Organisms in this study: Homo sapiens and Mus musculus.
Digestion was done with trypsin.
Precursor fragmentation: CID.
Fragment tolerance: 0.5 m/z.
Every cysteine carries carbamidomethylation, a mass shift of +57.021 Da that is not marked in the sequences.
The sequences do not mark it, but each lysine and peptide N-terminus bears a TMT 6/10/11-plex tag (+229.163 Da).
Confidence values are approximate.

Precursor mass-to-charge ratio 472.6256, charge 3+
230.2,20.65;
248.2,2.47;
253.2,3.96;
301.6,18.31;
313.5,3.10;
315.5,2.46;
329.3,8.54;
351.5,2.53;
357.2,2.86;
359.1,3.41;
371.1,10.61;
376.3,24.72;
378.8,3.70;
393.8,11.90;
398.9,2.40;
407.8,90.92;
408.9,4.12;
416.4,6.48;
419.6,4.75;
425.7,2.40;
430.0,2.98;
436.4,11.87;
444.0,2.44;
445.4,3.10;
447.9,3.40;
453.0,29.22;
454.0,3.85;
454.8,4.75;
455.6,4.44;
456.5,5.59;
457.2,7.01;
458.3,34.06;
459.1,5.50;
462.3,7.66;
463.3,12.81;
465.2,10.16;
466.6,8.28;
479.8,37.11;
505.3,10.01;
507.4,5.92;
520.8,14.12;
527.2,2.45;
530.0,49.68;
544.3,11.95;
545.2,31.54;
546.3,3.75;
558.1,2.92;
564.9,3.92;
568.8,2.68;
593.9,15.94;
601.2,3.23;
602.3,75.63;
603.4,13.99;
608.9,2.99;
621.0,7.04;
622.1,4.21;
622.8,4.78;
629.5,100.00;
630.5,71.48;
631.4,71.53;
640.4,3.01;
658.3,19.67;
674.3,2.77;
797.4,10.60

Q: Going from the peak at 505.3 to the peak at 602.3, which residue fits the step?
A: The match is proline (P): gap 97.0, residue mass 97.1.

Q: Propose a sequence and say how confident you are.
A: VESLRPEK [highly likely]

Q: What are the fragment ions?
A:
y(3)++	301.6
b(1)	329.3
y(1)	376.3
b(5)++	407.8
y(5)++	436.4
b(2)	458.3
b(2) 13C	459.1
precursor-H2O+++	466.6
y(6)++	479.8
y(2)	505.3
b(7)++	520.8
y(7)++	544.3
b(3)	545.2
b(3) 13C	546.3
y(3)	602.3
y(3) 13C	603.4
b(4)	658.3

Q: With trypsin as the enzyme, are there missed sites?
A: No missed sites.

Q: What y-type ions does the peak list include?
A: y1, y2, y3, y5, y6 and y7.

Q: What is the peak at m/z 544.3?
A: The m/z 544.3 peak is y(7)++, meaning the last 7 residues (ESLRPEK), charge 2+.